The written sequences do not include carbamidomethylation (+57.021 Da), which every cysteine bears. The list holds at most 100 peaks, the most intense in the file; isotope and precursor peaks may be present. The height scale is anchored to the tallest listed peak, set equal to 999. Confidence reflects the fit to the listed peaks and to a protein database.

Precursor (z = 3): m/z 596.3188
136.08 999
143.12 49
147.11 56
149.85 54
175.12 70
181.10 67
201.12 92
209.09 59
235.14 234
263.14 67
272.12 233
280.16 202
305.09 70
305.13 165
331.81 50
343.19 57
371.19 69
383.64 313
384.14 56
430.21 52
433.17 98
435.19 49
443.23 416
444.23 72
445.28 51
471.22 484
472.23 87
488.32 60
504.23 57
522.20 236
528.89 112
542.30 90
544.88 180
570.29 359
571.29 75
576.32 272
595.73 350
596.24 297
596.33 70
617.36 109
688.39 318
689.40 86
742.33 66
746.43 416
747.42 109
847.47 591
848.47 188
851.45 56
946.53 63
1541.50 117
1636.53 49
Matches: {"(-17.03)-QPVYVGDVVTGIMNAIK": 0.99}
Molecular formula: C81H131N19O24S; Precursor mass error: +0.6 ppm; Explained intensity: 62%; Backbone bonds with an ion: 10 of 16; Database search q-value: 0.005; Protein match: NADH dehydrogenase [ubiquinone] 1 alpha subcomplex subunit 9, mitochondrial (PSYICH_LOCUS11014, A0A9P0GI26); Residues: 248-264
Interpreted peaks: 136.08: immonium Y | 847.47: y8 | 471.22: b4 | 746.43: y7 | 443.23: a4 | 570.29: b5 | 576.32: y5 | 235.14: internal VY-CO | 272.12: internal VGD | 280.16: a3 | 848.47: y8 13C | 201.12: internal VT | 542.30: a5 | 472.23: b4 13C | 571.29: b5 13C | 444.23: a4 13C | 263.14: internal VY | 181.10: a2 | 742.33: b7 | 946.53: y9 | 209.09: b2 | 147.11: y1 | 430.21: internal IMNA | 445.28: y4 | 435.19: internal YVGD

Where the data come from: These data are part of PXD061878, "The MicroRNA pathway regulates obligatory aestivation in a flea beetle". The sample was prepared from Psylliodes chrysocephalus. Sample conditions: material: whole body, adult females (pool of 4). The protease here was trypsin. Instrument: Q Exactive (fragmentation by HCD).